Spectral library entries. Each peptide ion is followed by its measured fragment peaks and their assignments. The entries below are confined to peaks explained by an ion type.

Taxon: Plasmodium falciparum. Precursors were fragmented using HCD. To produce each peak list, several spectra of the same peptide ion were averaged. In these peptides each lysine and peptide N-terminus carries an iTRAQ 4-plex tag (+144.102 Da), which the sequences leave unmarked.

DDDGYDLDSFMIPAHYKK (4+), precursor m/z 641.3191
110.07 12 immonium H
136.08 21 immonium Y
145.11 6 intact tag
207.11 11 int. SF-CO
235.11 11 int. SF
260.14 6 b1
291.21 41 y1
332.12 11 int. DSF-H2O
350.13 7 int. DSF
363.74 8 y3 2+
375.16 9 b2
432.27 33 y4 2+
467.79 15 y5 2+
490.19 24 b3
516.32 100 y6 2+
547.21 23 b4
563.41 14 y2
572.86 15 y7 2+
638.38 8 y8 2+
682.28 9 a5
710.27 12 b5
711.91 3 y9 2+
726.47 13 y3
825.30 44 b6
863.53 5 y4
934.57 3 y5
938.39 3 b7
1031.62 15 y6
Reliability: 99%

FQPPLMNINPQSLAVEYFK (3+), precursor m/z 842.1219
102.06 14 immonium E
104.05 20 immonium M
136.08 56 immonium Y
145.11 22 intact tag
200.14 15 int. NI-CO
201.12 13 int. SL
226.12 53 int. QP
228.13 23 int. NI
246.09 18 int. MN
291.22 100 y1
295.14 40 int. PQS-H2O
313.15 26 int. PQS
420.24 65 b2
438.28 66 y2
517.29 13 b3
553.28 46 int. PPLMN
601.35 65 y3
666.37 22 int. PPLMNI
712.38 18 y4-H2O
727.43 70 b5
730.39 62 y4
829.46 58 y5
858.47 39 b6
900.50 62 y6
972.51 59 b7
1013.58 20 y7
1085.60 21 b8
1100.61 43 y8
1199.64 35 b9
1325.73 30 y10
Reliability: 99%